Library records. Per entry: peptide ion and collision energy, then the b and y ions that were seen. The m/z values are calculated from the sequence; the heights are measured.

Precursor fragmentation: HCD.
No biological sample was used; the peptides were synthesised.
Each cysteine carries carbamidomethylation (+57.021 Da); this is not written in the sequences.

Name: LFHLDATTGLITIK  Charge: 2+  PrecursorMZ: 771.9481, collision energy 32
147.113 / 21.0 = y1, 260.197 / 14.5 = y2, 261.160 / 2.4 = b2, 361.245 / 29.3 = y3, 398.219 / 100.0 = b3,
474.329 / 12.1 = y4, 478.745 / 2.7 = b9^2+, 511.303 / 12.2 = b4, 535.287 / 3.5 = b10^2+, 587.413 / 2.7 = y5,
591.830 / 1.0 = b11^2+, 626.330 / 11.2 = b5, 641.872 / 91.4 = y12^2+, 644.434 / 6.3 = y6, 697.367 / 8.4 = b6,
715.406 / 10.3 = y13^2+, 745.482 / 7.5 = y7, 798.414 / 4.7 = b7, 846.529 / 11.1 = y8, 899.462 / 2.2 = b8,
917.567 / 16.5 = y9, 956.484 / 14.6 = b9, 1032.594 / 50.8 = y10, 1069.568 / 19.2 = b10, 1145.678 / 40.4 = y11,
1182.652 / 5.4 = b11, 1282.737 / 7.0 = y12, 1283.699 / 3.8 = b12, 1396.783 / 0.6 = b13, 1429.805 / 0.4 = y13

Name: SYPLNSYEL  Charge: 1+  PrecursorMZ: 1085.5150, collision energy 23
251.103 / 0.8 = b2, 348.155 / 2.2 = b3, 424.208 / 0.6 = y3, 461.239 / 2.3 = b4, 575.282 / 10.9 = b5,
625.283 / 6.0 = y5, 662.314 / 8.8 = b6, 825.378 / 10.4 = b7, 835.420 / 100.0 = y7, 954.420 / 12.6 = b8,
998.483 / 1.1 = y8

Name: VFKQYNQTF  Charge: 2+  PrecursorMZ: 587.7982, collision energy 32
166.086 / 100.0 = y1, 247.144 / 43.0 = b2, 267.134 / 87.8 = y2, 375.239 / 10.2 = b3, 390.706 / 9.2 = b6^2+,
395.193 / 4.3 = y3, 454.735 / 12.9 = b7^2+, 503.298 / 34.9 = b4, 505.259 / 5.5 = b8^2+, 509.235 / 2.7 = y4,
666.361 / 23.3 = b5, 672.299 / 3.8 = y5, 780.404 / 26.9 = b6, 800.357 / 2.4 = y6, 908.462 / 20.2 = b7,
928.452 / 63.1 = y7, 1009.510 / 3.9 = b8, 1075.521 / 20.4 = y8

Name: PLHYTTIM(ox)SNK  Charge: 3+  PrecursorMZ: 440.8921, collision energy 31
147.113 / 16.6 = y1, 174.605 / 3.6 = b3^2+, 211.144 / 6.3 = b2, 248.115 / 2.4 = y4^2+, 256.137 / 7.9 = b4^2+,
261.156 / 16.7 = y2, 304.657 / 10.6 = y5^2+, 306.661 / 28.0 = b5^2+, 355.181 / 1.4 = y6^2+, 357.184 / 7.8 = b6^2+,
413.727 / 1.2 = b7^2+, 495.223 / 100.0 = y4, 511.266 / 22.2 = b4, 555.766 / 4.2 = y9^2+, 608.307 / 37.4 = y5,
612.308 / 18.2 = y10^2+, 612.314 / 18.2 = b5, 709.355 / 28.7 = y6, 713.362 / 32.4 = b6, 810.403 / 9.5 = y7,
826.446 / 6.1 = b7, 973.466 / 6.8 = y8

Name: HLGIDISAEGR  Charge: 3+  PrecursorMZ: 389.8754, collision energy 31
175.119 / 37.3 = y1, 216.614 / 1.9 = y4^2+, 232.140 / 44.4 = y2, 251.150 / 56.0 = b2, 260.130 / 2.0 = y5^2+,
308.172 / 11.6 = b3, 361.183 / 46.2 = y3, 421.256 / 17.1 = b4, 432.220 / 58.5 = y4, 519.252 / 89.9 = y5,
536.283 / 100.0 = b5, 632.336 / 3.1 = y6, 649.367 / 11.2 = b6

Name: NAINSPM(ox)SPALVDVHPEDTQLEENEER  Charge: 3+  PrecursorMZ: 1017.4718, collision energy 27
175.119 / 4.2 = y1, 186.087 / 45.8 = b2, 299.171 / 69.9 = b3, 304.162 / 3.9 = y2, 413.214 / 13.2 = b4,
433.204 / 1.2 = y3, 500.246 / 23.3 = b5, 547.247 / 3.2 = y4, 676.290 / 4.0 = y5, 744.334 / 1.4 = b7,
744.826 / 9.3 = y12^2+, 805.332 / 3.7 = y6, 813.356 / 6.5 = y13^2+, 830.412 / 1.4 = b16^2+, 831.367 / 2.9 = b8,
862.890 / 16.8 = y14^2+, 918.416 / 9.2 = y7, 920.403 / 12.3 = y15^2+, 952.446 / 1.0 = b18^2+, 969.937 / 6.1 = y16^2+,
1026.479 / 5.4 = y17^2+, 1046.475 / 1.1 = y8, 1061.998 / 2.3 = y18^2+, 1110.524 / 38.6 = y19^2+, 1147.523 / 7.4 = y9,
1154.040 / 23.3 = y20^2+, 1211.609 / 1.4 = b12, 1227.558 / 6.9 = y21^2+, 1262.550 / 2.3 = y10, 1276.084 / 100.0 = y22^2+,
1309.606 / 1.0 = b24^2+, 1319.600 / 35.1 = y23^2+, 1376.622 / 49.5 = y24^2+, 1433.164 / 2.7 = y25^2+, 1488.645 / 30.7 = y12,
1625.704 / 5.4 = y13, 1724.772 / 6.9 = y14, 1839.799 / 3.0 = y15

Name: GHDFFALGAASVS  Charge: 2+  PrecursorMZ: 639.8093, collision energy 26
106.050 / 3.3 = y1, 195.088 / 4.6 = b2, 205.118 / 31.3 = y2, 292.150 / 10.7 = y3, 310.115 / 3.9 = b3,
338.148 / 0.4 = b6^2+, 363.187 / 7.1 = y4, 394.690 / 4.7 = b7^2+, 423.201 / 39.8 = b8^2+, 434.225 / 1.9 = y5,
457.183 / 5.0 = b4, 458.719 / 100.0 = b9^2+, 491.246 / 6.0 = y6, 494.238 / 45.4 = b10^2+, 537.754 / 31.0 = b11^2+,
587.288 / 3.2 = b12^2+, 604.251 / 9.5 = b5, 604.330 / 3.3 = y7, 611.299 / 0.9 = y12^2+, 675.289 / 22.6 = b6,
788.373 / 49.5 = b7, 845.394 / 32.4 = b8, 916.431 / 40.1 = b9, 987.468 / 31.3 = b10, 1074.500 / 33.3 = b11,
1084.531 / 0.9 = y11